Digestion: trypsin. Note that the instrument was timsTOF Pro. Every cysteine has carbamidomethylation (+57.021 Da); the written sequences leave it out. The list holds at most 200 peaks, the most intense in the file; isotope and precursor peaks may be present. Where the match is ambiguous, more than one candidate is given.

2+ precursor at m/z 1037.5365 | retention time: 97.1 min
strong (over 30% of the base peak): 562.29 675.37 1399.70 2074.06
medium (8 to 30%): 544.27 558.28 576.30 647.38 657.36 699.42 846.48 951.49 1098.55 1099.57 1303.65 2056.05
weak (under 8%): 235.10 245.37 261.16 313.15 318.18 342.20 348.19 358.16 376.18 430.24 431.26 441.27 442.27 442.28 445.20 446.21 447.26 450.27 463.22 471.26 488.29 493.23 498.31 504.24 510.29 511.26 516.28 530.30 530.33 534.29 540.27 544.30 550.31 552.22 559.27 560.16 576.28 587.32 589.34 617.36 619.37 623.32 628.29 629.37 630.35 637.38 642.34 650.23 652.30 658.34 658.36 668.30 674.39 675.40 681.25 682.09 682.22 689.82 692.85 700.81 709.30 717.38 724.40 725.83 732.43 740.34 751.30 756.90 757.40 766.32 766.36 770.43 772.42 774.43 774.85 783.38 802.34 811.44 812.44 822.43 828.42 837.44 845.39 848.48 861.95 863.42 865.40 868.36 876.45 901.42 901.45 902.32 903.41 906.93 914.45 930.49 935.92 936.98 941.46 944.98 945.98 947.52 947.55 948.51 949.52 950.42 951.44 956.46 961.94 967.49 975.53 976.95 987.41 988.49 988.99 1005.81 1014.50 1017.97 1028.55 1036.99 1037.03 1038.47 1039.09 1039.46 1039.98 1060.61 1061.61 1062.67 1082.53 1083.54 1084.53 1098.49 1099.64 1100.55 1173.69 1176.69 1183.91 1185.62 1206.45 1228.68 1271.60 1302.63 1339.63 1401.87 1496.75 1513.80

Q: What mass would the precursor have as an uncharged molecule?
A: 2073.058 Da; that is (m/z − 1.00728) times 2.

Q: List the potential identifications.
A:
1. VSFLDLPGFFNYGSVINGK, 99%

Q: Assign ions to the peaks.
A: 318.18 (y3), 342.20 (int. LDL), 348.19 (int. SFL), 376.18 (int. FLD), 431.26 (y4), 447.26 (b4), 463.22 (int. SFLD), 530.33 (y5), 534.29 (a5), 544.27 (b5-H2O), 562.29 (b5), 617.36 (y6), 623.32 (y11++), 647.38 (a6), 657.36 (b6-H2O), 658.36 (b6-H2O isotope), 674.39 (y7), 675.37 (b6), 756.90 (y14++), 757.40 (y14++ isotope), 772.42 (b7), 811.44 (b8-H2O), 812.44 (b8-H2O isotope), 837.44 (y8), 861.95 (y16-H2O++), 951.49 (y9), 1028.55 (precursor-H2O++), 1098.55 (y10), 1302.63 (y12), 1399.70 (y13), 2074.06 (precursor)

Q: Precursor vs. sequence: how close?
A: The expected m/z is 1037.5358, making the error +0.6 ppm.

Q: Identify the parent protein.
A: Alpha-2-macroglobulin-P-like (LOC113048754, A0A6P6K2G3, Carassius auratus), residues 345 to 363; the same sequence is also encoded elsewhere (other genes: 1).

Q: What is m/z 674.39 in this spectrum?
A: The ion at m/z 674.39 is y7, corresponding to the last 7 residues (GSVINGK), charge 1+.

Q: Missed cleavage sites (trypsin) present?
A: None.